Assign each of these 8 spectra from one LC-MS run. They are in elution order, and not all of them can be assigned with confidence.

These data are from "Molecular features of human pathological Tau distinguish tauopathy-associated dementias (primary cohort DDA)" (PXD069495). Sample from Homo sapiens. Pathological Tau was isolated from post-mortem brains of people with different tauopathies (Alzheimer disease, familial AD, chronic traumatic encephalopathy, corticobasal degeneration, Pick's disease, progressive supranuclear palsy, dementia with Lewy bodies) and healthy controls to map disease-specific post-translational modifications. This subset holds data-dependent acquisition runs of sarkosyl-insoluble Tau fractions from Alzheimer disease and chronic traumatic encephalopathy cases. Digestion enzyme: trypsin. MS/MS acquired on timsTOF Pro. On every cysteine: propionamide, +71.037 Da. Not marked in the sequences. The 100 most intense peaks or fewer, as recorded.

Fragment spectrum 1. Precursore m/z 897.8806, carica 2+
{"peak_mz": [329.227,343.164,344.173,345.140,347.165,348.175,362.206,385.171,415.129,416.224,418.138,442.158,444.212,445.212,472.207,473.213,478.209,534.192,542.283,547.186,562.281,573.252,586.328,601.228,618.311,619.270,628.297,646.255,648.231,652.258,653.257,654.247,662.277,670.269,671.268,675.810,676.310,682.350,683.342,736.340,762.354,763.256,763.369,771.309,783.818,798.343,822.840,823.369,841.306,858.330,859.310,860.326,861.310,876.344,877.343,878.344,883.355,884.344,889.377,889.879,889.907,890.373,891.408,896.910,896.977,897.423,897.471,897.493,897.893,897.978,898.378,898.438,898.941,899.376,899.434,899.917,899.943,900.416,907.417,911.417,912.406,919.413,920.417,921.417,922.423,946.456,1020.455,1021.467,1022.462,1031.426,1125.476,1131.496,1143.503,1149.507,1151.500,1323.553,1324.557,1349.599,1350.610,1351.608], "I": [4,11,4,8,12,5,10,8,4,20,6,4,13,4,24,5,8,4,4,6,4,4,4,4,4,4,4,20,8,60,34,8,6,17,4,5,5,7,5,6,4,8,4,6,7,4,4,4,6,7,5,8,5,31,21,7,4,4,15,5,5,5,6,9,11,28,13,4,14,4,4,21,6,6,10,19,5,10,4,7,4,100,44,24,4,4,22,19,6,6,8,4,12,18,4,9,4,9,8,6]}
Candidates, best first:
  DINECETPGICMN(deam)GR: 95%
Mods: deamidation on N13; Backbone bonds with an ion: 9 of 14; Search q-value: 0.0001; Protein's organism: Homo sapiens
Explained peaks: 343.164 is b3, 347.165 is y3, 385.171 is int(ETPG), 418.138 is int(NEC), 444.212 is a4, 445.212 is a4 iso1, 472.207 is b4, 473.213 is b4 iso1, 478.209 is y4, 534.192 is int(ECET), 547.186 is int(NECE), 573.252 is int(PGICM), 646.255 is b5, 652.258 is y5, 653.257 is y5 iso1, 662.277 is y11++, 783.818 is y13++, 858.330 is b7-H2O, 859.310 is b7-NH3, 876.344 is b7, 877.343 is b7 iso1, 878.344 is b7 iso2, 889.377 is prec-NH3++, 889.879 is prec-NH3++ iso1, 919.413 is y8, 920.417 is y8 iso1, 921.417 is y8 iso2, 922.423 is y8 iso3, 1020.455 is y9, 1021.467 is y9 iso1, 1022.462 is y9 iso2, 1125.476 is b10-H2O, 1131.496 is y10-H2O, 1143.503 is b10, 1149.507 is y10, 1323.553 is y11, 1324.557 is y11 iso1

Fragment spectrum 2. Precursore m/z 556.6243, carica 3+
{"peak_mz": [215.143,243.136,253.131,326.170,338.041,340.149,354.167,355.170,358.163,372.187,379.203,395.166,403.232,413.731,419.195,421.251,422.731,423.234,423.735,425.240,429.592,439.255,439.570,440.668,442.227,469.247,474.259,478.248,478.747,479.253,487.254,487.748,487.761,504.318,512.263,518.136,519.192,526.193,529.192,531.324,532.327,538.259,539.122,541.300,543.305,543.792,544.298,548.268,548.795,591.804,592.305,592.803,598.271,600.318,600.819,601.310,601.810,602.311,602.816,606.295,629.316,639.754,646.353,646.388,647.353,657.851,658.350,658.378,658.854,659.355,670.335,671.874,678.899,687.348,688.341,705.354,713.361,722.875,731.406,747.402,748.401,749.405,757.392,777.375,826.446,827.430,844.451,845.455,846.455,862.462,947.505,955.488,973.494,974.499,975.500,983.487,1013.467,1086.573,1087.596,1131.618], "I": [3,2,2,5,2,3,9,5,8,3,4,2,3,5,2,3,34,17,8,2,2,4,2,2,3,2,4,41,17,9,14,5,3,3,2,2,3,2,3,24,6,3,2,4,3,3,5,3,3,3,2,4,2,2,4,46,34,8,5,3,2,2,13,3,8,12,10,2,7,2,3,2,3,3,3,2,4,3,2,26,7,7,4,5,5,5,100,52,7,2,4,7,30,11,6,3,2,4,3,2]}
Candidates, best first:
  EIE(-h2o)IDIEPTDKVER: 75%
  E(-h2o)IEIDIEPTDKVER: 10%
Protein's organism: Homo sapiens
Explained peaks (top candidate): 215.143 is a2, 243.136 is b2, 326.170 is a3, 340.149 is int(E(-h2o)ID), 354.167 is b3, 358.163 is int(DIE), 403.232 is y3, 413.731 is y7-H2O++, 422.731 is y7++, 423.234 is y7++ iso1, 423.735 is y7++ iso2, 442.227 is int(PTDK), 478.248 is y8-H2O++, 478.747 is y8-H2O++ iso1, 479.253 is y8-H2O++ iso2, 487.254 is y8++, 531.324 is y4, 532.327 is y4 iso1, 541.300 is int(PTDKV), 543.792 is y9++, 592.803 is y10-NH3++, 601.310 is y10++, 601.810 is y10++ iso1, 602.311 is y10++ iso2, 602.816 is y10++ iso3, 629.316 is y5-NH3, 646.353 is y5, 647.353 is y5 iso1, 657.851 is y11++, 658.350 is y11++ iso1, 658.854 is y11++ iso2, 659.355 is y11++ iso3, 713.361 is y12++, 747.402 is y6, 748.401 is y6 iso1, 749.405 is y6 iso2, 826.446 is y7-H2O, 827.430 is y7-NH3, 844.451 is y7, 845.455 is y7 iso1, 846.455 is y7 iso2, 955.488 is y8-H2O, 973.494 is y8, 974.499 is y8 iso1, 975.500 is y8 iso2, 1086.573 is y9

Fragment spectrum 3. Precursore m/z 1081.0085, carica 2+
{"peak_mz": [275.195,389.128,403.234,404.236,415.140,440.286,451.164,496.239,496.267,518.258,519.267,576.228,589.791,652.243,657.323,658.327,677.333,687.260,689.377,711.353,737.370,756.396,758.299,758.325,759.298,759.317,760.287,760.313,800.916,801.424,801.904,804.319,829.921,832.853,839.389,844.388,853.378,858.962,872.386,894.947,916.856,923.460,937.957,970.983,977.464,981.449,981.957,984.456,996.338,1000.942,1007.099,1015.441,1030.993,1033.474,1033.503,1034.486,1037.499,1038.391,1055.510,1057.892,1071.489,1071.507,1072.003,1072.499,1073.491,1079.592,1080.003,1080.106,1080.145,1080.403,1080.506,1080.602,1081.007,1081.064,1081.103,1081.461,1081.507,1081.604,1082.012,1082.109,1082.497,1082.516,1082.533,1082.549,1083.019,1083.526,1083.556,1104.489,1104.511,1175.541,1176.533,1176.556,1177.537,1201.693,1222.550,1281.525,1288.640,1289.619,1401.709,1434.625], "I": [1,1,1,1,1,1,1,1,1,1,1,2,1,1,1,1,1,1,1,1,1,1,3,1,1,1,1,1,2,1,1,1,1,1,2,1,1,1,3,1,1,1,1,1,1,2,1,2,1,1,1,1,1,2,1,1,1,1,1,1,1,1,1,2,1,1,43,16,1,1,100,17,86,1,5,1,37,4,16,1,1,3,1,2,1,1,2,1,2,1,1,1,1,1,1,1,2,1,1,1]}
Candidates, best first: no confident match

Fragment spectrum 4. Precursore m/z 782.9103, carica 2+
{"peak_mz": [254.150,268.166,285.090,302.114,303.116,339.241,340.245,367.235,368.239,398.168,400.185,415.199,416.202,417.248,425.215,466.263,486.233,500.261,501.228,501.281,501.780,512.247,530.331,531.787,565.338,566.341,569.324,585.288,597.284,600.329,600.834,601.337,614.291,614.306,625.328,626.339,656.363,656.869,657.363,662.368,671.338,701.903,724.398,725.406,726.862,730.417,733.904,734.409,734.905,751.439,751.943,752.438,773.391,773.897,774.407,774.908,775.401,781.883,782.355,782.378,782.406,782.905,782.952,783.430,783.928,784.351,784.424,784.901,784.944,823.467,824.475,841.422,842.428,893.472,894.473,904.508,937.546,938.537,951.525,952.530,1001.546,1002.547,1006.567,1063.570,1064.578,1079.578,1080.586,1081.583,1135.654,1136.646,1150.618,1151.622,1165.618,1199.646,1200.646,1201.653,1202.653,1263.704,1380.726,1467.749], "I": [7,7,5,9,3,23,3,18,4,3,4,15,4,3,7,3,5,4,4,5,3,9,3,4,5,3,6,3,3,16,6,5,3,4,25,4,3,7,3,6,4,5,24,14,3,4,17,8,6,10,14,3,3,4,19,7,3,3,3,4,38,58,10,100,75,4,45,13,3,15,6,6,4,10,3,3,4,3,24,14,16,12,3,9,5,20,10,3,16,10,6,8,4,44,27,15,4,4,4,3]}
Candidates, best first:
  WDLAQQVVLSSYR: 99%
Mods: none; Backbone bonds with an ion: 9 of 12; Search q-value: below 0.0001; Protein's organism: Homo sapiens
Explained peaks: 302.114 is b2, 303.116 is b2 iso1, 415.199 is b3, 416.202 is b3 iso1, 425.215 is y3, 486.233 is b4, 512.247 is y4, 531.787 is y9-NH3++, 614.291 is b5, 625.328 is y5, 724.398 is y6, 725.406 is y6 iso1, 773.897 is prec-H2O++, 782.905 is prec++, 823.467 is y7, 824.475 is y7 iso1, 841.422 is b7, 842.428 is b7 iso1, 951.525 is y8, 952.530 is y8 iso1, 1079.578 is y9, 1080.586 is y9 iso1, 1081.583 is y9 iso2, 1150.618 is y10, 1151.622 is y10 iso1, 1263.704 is y11

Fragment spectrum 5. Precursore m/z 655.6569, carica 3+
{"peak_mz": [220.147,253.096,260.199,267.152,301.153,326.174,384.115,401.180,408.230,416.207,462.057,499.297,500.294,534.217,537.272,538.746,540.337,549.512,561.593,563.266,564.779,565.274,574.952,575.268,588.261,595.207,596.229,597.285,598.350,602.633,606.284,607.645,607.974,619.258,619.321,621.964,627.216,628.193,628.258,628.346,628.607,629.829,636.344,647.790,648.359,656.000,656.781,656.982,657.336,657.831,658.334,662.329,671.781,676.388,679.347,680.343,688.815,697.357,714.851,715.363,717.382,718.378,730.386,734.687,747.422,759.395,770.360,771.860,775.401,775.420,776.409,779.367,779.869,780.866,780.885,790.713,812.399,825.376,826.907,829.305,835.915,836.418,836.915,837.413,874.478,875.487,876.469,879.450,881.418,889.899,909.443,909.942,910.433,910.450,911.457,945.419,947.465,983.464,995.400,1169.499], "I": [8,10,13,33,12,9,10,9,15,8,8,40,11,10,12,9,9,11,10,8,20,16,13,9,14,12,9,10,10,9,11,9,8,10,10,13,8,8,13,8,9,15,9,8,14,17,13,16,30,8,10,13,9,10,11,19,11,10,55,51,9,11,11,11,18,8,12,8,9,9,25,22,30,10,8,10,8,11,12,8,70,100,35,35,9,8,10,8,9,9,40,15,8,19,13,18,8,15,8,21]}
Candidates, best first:
  FFLEN(deam)GKHDEAWMVLK: 98%
Mods: deamidation on N5; Backbone bonds with an ion: 10 of 15; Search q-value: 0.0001; Protein's organism: Homo sapiens
Explained peaks: 260.199 is y2, 267.152 is a2, 301.153 is int(N(deam)GK), 408.230 is b3, 537.272 is b4, 564.779 is y9++, 657.336 is y11++, 676.388 is y5, 714.851 is y12++, 730.386 is y6-NH3, 747.422 is y6, 770.360 is y13-H2O++, 779.367 is y13++, 779.869 is y13++ iso1, 826.907 is y14-H2O++, 835.915 is y14++, 836.418 is y14++ iso1, 836.915 is y14++ iso2, 837.413 is y14++ iso3, 876.469 is y7, 909.443 is y15++, 909.942 is y15++ iso1, 910.450 is y15++ iso2

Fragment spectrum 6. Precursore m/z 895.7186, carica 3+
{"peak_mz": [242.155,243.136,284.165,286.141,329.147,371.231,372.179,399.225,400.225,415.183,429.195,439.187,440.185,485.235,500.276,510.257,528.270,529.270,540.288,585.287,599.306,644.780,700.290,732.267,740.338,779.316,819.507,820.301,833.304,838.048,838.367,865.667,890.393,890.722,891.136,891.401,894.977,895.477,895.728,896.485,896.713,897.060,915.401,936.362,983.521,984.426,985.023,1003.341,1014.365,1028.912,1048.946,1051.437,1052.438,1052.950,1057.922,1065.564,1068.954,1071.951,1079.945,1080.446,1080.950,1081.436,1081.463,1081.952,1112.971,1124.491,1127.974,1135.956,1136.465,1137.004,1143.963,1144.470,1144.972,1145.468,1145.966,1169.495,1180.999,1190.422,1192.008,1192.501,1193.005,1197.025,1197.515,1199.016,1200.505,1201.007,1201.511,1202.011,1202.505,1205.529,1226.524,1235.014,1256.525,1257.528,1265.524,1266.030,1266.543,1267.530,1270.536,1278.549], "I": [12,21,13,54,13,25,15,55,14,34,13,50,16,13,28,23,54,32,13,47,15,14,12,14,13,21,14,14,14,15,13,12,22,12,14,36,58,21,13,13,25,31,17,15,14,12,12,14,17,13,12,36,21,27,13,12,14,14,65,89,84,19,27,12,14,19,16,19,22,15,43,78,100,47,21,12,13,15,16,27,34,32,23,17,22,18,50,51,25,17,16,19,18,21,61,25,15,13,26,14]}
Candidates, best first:
  GVEIEGPLSTETNWDIAHMISGFE plus an iron(III) ion in place of three protons (+52.911 Da), site not determined: 40%
Explained peaks: 286.141 is b3, 371.231 is a4, 372.179 is int(EIE), 399.225 is b4, 400.225 is b4 iso1, 439.187 is y4, 500.276 is a5, 510.257 is b5-H2O, 528.270 is b5, 529.270 is b5 iso1, 585.287 is b6, 891.401 is y8, 983.521 is b10, 1143.963 is y20++, 1144.470 is y20++ iso1, 1144.972 is y20++ iso2, 1145.468 is y20++ iso3, 1192.008 is y21-NH3++, 1192.501 is y21-NH3++ iso1, 1193.005 is y21-NH3++ iso2, 1200.505 is y21++, 1201.007 is y21++ iso1, 1201.511 is y21++ iso2, 1202.011 is y21++ iso3, 1256.525 is y22-NH3++

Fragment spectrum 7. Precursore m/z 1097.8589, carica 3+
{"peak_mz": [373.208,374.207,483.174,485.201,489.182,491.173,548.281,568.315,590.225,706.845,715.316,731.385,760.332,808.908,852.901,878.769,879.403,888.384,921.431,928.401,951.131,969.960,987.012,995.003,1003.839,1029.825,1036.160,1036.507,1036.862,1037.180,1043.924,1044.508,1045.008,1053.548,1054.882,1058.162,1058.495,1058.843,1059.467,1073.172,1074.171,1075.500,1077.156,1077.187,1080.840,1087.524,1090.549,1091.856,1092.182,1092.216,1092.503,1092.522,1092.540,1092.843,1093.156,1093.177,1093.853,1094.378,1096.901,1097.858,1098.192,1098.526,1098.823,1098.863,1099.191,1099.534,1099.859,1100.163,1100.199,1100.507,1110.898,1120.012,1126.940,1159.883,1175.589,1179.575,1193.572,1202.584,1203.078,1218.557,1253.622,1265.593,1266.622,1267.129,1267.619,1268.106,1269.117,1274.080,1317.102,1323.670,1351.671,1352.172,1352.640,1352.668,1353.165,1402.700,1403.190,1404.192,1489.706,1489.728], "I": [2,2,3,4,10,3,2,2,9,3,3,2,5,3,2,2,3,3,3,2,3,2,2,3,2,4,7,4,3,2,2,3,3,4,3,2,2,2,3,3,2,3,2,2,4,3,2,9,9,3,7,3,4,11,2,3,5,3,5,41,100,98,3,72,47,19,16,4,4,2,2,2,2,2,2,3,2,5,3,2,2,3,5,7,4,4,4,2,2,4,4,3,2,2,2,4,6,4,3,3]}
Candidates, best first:
  ADQCTGLQGFLVFHSFGGGTGSGFTSLLMER: 60%
Explained peaks: 489.182 is b4, 548.281 is y4, 590.225 is b5, 706.845 is y14++, 731.385 is y6-NH3, 760.332 is b7, 888.384 is b8, 928.401 is b9-NH3, 1036.507 is y9-NH3, 1053.548 is y9, 1074.171 is y30+++, 1091.856 is prec-H2O+++, 1092.182 is prec-H2O+++ iso1, 1092.522 is prec-H2O+++ iso2, 1097.858 is prec+++, 1098.192 is prec+++ iso1, 1098.526 is prec+++ iso2, 1098.863 is prec+++ iso3, 1120.012 is b22++, 1179.575 is y11-H2O, 1193.572 is y23-H2O++, 1202.584 is y23++, 1203.078 is y23++ iso1, 1266.622 is y24++, 1267.129 is y24++ iso1, 1351.671 is y26++, 1352.172 is y26++ iso1, 1352.668 is y26++ iso2, 1353.165 is y26++ iso3

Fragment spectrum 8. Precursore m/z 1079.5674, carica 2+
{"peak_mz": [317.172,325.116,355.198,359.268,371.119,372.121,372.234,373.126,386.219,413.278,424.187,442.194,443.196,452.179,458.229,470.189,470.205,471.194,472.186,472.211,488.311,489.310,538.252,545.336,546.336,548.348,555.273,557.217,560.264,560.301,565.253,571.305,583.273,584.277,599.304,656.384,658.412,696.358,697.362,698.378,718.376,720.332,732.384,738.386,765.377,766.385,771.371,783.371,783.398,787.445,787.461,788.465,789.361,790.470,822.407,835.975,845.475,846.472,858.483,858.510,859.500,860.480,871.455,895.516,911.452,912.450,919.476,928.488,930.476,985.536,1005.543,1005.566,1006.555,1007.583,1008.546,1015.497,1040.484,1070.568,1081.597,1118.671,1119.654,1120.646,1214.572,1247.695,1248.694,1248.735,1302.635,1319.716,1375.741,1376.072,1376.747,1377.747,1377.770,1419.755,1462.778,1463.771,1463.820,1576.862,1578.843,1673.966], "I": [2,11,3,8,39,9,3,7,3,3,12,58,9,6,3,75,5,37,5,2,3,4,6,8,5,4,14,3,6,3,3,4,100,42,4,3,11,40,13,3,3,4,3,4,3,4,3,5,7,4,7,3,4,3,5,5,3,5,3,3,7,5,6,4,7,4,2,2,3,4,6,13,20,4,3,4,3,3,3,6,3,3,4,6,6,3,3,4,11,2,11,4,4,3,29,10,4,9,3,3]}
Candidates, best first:
  (pyro)-ESGDVLLSGAEIFAELGEVIK: 75%
Explained peaks: 359.268 is y3, 371.119 is b4, 372.121 is b4 iso1, 413.278 is int(VLLS), 442.194 is a5, 443.196 is a5 iso1, 452.179 is b5-H2O, 470.189 is b5, 471.194 is b5 iso1, 488.311 is y4, 545.336 is y5, 546.336 is y5 iso1, 565.253 is b6-H2O, 583.273 is b6, 584.277 is b6 iso1, 658.412 is y6, 696.358 is b7, 697.362 is b7 iso1, 765.377 is b8-H2O, 783.398 is b8, 787.461 is y7, 788.465 is y7 iso1, 822.407 is b9-H2O, 835.975 is y16-H2O++, 858.483 is y8, 911.452 is b10, 912.450 is b10 iso1, 1005.566 is y9, 1040.484 is b11, 1070.568 is prec-H2O++, 1247.695 is y11, 1248.694 is y11 iso1, 1375.741 is y13, 1376.747 is y13 iso1, 1377.747 is y13 iso2, 1462.778 is y14, 1463.771 is y14 iso1